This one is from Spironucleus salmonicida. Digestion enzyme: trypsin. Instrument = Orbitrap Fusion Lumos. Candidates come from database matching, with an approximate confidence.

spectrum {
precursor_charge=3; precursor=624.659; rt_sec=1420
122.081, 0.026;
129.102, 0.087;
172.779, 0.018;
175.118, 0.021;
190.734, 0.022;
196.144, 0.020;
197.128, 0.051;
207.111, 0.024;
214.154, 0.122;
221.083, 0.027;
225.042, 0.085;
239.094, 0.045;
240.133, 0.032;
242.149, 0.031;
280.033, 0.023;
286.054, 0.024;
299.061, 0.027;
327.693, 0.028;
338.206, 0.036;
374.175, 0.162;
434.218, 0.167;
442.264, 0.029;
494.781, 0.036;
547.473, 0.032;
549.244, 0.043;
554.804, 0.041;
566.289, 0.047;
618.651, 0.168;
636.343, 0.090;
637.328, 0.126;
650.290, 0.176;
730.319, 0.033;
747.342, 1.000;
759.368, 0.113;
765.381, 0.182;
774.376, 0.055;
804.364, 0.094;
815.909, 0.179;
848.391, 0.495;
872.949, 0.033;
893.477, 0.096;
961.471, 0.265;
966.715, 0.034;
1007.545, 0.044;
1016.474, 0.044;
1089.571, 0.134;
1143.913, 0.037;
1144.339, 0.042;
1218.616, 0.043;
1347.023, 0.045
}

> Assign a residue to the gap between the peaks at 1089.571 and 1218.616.
The difference is 129.045, which corresponds to glutamate (E), residue mass 129.043.

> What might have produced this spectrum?
#1 QLLNNAEKITPTDMQR, 99%

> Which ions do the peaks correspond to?
| m/z | ion |
|---|---|
| 175.118 | y(1) |
| 434.218 | y(3) |
| 549.244 | y(4) |
| 650.290 | y(5) |
| 747.342 | y(6) |
| 374.175 | y(6)^2+ |
| 848.391 | y(7) |
| 961.471 | y(8) |
| 1089.571 | y(9) |
| 1218.616 | y(10) |
| 759.368 | y(13)^2+ |
| 815.909 | y(14)^2+ |
| 242.149 | b(2) |
| 730.319 | y(6)-NH3 |
| 338.206 | b(3)-NH3 |
| 566.289 | b(5)-NH3 |
| 636.343 | b(6)-H2O |
| 637.328 | b(6)-NH3 |
| 765.381 | b(7)-H2O |
| 893.477 | b(8)-H2O |
| 1007.545 | b(9)-NH3 |
| 554.804 | b(10)-NH3^2+ |
| 214.154 | a(2) |
| 618.651 | parent-H2O^3+ |
| 442.264 | AEKI internal |

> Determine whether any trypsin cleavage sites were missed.
1 left uncut: after K8.

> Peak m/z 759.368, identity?
Peak at m/z 759.368, assigned y(13)^2+: the last 13 residues (NNAEKITPTDMQR), charge 2+.

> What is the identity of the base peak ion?
The signal at m/z 747.342 corresponds to y(6), namely the last 6 residues (PTDMQR), charge 1+.

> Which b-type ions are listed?
b2.